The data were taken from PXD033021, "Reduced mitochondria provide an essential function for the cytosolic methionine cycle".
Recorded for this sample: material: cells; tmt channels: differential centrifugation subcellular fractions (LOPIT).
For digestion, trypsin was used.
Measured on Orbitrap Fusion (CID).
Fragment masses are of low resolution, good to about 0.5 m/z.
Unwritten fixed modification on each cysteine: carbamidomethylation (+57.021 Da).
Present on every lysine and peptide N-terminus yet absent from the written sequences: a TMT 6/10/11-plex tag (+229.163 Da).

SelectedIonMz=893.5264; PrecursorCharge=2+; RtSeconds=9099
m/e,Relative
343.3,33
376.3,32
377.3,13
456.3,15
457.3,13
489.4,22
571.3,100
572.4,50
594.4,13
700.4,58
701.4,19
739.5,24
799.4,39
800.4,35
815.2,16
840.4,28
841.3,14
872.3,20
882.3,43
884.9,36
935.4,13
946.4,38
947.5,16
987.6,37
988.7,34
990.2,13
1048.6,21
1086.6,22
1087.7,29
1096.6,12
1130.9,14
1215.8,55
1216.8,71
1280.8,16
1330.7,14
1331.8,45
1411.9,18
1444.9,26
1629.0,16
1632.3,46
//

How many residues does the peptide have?
Residue count: 11.

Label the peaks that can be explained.
y1+ +K: 376.3
y2+ +L: 489.4
y4+ +SY: 739.5
y5+ +T: 840.4
y6+ +F: 987.6
y7+ +V: 1086.6
y8+ +E: 1215.8
y9+ +D: 1330.7
b1+ +L: 343.3
b2+ +I: 456.3
b3+ +D: 571.3
b4+ +E: 700.4
b5+ +V: 799.4
b6+ +F: 946.4
parent-H2O++: 884.9
b3+ iso1: 572.4
b4+ iso1: 701.4
y5+ iso1: 841.3
b6+ iso1: 947.5

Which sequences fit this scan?
1. LIDEVFTSYLK 0.99

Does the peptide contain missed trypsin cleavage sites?
Zero missed sites.

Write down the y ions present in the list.
y1, y2, y4, y5, y6, y7, y8 and y9.

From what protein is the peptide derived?
Myb-like domain-containing protein (PAPYR_9068, A0ABQ8U989), residues 46 to 56.

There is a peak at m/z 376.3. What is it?
m/z 376.3 is due to y1+, that is, the last residue (K), charge 1+.